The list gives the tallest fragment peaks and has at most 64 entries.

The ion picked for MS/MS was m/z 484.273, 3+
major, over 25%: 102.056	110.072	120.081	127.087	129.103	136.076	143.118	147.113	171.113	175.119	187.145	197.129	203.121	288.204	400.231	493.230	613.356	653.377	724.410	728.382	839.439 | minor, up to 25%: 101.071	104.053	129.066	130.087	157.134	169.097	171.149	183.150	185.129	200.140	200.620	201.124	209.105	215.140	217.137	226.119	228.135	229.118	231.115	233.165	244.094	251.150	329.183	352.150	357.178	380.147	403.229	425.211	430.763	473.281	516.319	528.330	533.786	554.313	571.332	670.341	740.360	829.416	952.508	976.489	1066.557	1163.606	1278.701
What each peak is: 110.07 is H immonium, 143.12 is a2, 171.11 is b2, 175.12 is y1, 288.20 is y2, 329.18 is int(TIN), 403.23 is y3, 516.32 is y4, 533.79 is y9^2+, 653.38 is y5, 724.41 is y6, 839.44 is y7, 1066.56 is y9, 1163.61 is b11
Proposed peptide: VATINLDAHLDLR
ID confidence: very strong, 99%
PTMs: none; Elemental formula: C63H107N19O20; Share of listed intensity explained: 31%; Bonds covered: 9 of 12; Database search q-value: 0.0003; Protein: Formimidoylglutamase (hutG, A0A7H8UJ40); Residues: 147-159; Species: Enterobacter cloacae; Measured neutral mass: 1449.797 Da; Order not shown by the fragments: V1-A2, T3-I4, N5-L6

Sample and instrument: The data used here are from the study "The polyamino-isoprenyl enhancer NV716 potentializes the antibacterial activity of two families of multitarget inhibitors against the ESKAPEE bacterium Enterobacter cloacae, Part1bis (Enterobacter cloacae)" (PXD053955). Taxonomy: Enterobacter cloacae. Sample details: strain: ATCC 23355; material: cell lysate; extract: streptavidin enrichment of click-labelled proteins. Digestion protease: trypsin. Instrument used: Q Exactive Plus. Note that fragments of known charge are reported as if singly charged.